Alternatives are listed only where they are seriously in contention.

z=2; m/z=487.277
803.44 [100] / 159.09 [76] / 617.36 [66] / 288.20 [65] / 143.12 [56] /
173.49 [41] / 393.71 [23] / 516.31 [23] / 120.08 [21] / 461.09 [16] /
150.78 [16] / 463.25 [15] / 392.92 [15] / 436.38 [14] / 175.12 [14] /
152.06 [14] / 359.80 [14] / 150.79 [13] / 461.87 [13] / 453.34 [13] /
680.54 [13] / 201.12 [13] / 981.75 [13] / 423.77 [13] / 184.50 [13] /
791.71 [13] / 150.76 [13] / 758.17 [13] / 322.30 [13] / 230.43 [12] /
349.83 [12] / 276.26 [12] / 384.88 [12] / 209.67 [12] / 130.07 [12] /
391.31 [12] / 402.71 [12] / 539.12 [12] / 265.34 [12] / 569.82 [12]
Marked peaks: 143.12 (a2), 159.09 (immonium W), 175.12 (y1), 288.20 (y2), 393.71 (y6-NH3 2+), 516.31 (y4), 617.36 (y5), 803.44 (y6)
Candidate sequences:
1. AVWTLDLR: firm
Modifications: none | Molecular formula: C45H72N12O12 | Monoisotopic mass: 972.5393 Da | Share of listed intensity explained: 48% | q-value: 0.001 | From protein: DAAF9 N-terminal domain-containing protein (CHLRE_11g467556v5, A0A2K3D7A4) | Protein's organism: Chlamydomonas reinhardtii | Measured neutral mass: 972.539 Da

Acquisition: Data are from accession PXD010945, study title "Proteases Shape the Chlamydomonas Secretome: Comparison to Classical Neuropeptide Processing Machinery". Sample: Chlamydomonas reinhardtii. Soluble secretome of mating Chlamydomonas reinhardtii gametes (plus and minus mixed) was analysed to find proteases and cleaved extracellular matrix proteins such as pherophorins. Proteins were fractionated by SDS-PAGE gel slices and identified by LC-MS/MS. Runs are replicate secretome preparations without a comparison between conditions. The digesting enzyme was trypsin. Instrument for these spectra: Orbitrap Fusion.